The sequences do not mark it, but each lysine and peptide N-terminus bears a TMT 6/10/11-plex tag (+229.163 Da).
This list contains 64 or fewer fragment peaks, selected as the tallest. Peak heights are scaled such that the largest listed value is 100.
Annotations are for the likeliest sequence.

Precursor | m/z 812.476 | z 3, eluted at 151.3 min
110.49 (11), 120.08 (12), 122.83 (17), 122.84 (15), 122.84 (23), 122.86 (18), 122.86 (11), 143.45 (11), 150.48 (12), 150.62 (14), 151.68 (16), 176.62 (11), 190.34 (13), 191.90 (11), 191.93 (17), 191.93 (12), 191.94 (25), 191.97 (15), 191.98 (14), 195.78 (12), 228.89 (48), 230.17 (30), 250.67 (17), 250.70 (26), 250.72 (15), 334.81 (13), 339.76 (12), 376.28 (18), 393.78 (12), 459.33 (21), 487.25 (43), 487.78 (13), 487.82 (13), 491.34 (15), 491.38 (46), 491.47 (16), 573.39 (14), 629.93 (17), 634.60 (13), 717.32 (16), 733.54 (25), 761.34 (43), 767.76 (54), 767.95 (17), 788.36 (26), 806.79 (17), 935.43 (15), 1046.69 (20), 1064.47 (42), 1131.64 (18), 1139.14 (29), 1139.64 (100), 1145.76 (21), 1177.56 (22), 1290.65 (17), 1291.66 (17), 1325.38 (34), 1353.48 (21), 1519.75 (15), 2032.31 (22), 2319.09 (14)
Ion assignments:
y1 +K: 376.28
y2 +K: 733.54
y4(2+) +AI: 459.33
y5 +E: 1046.69
y6 +V: 1145.76
y6(2+): 573.39
y7(2+) +L: 629.93
b4: 717.32
b5 +A: 788.36
b6 +F: 935.43
b7 +E: 1064.47
b8 +L: 1177.56
b9 +L: 1290.65
precursor-NH3(3+): 806.79
immonium F: 120.08
whole tag: 230.17
b9+i: 1291.66
Peptide matches:
1. DNEEAFELLVEAIKK: very high
PTMs: only the fixed ones
Chemical formula: C102[13C]12H186N21[15N]3O33
Calculated mass: 2434.3928 Da
Explained intensity: 27%
Cleavages seen: 10 of 14
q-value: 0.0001
Measured neutral mass: 2434.406 Da
Stretches of unproven order: D1-E4, A12-I13

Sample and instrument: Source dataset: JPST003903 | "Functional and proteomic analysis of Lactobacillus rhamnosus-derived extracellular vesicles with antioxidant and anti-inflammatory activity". The sample was prepared from Lacticaseibacillus rhamnosus. Vesicles lysed in 8 M urea, reduced with DTT, alkylated with iodoacetamide, trypsin digested, C18 desalted, TMT 6-plex labelled and pooled; nano-LC on PepMap C18 50 cm, 180 min gradient, Orbitrap Exploris 480. Conditions of this sample: strain: BS-Pro-8 (KCTC 15876BP); material: bacterial vesicles (extracellular vesicles and cell-derived vesicles, pooled); method: TMT 6-plex, nano-LC C18, Orbitrap Exploris 480; tmt channels: extracellular vesicles and cell-derived vesicles. Cleavage enzyme: trypsin. Fragmentation was carried out by HCD.